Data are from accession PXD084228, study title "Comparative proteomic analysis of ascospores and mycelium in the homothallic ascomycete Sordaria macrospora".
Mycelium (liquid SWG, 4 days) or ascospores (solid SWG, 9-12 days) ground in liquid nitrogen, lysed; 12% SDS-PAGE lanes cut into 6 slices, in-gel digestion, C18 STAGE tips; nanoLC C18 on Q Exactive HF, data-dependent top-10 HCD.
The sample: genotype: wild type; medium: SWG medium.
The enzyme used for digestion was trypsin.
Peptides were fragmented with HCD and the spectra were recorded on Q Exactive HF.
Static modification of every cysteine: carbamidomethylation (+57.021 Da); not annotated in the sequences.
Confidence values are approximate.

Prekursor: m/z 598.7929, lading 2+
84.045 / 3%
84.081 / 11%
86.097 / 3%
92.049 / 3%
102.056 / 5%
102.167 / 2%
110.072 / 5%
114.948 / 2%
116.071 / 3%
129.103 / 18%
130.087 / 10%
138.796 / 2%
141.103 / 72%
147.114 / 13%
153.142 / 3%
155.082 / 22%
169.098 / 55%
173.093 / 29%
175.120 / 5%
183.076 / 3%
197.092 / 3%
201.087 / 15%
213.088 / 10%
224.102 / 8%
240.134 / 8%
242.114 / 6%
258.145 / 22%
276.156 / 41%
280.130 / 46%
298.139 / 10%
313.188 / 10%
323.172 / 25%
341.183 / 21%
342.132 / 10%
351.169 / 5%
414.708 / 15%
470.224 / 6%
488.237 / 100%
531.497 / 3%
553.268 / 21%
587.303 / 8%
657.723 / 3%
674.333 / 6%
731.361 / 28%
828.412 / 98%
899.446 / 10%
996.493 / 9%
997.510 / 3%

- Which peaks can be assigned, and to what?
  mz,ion
147.114,y1
276.156,y2
488.237,y4
587.303,y5
674.333,y6
731.361,y7
828.412,y8
414.708,y8 2+
899.446,y9
996.493,y10
201.087,b2
298.139,b3
129.103,y1-H2O
130.087,y1-NH3
258.145,y2-H2O
470.224,y4-H2O
183.076,b2-H2O
280.130,b3-H2O
351.169,b4-H2O
102.056,a1
173.093,a2
141.103,int AP-CO
155.082,int PG
169.098,int AP
213.088,int PD
224.102,int PGS-H2O
240.134,int APA
242.114,int PGS
323.172,int PAPG
341.183,int PGSV
342.132,int PDE
84.045,imm E-H2O
84.081,imm K-NH3

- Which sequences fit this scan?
  EAPAPGSVPDEK
Confidence in the match: 0.99
Runners-up: none found

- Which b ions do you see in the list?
  b2 and b3.

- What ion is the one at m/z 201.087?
  The peak at m/z 201.087 is b2: the first 2 residues (EA), charge 1+.

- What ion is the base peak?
  m/z 488.237 is identified as y4, representing the last 4 residues (PDEK), charge 1+.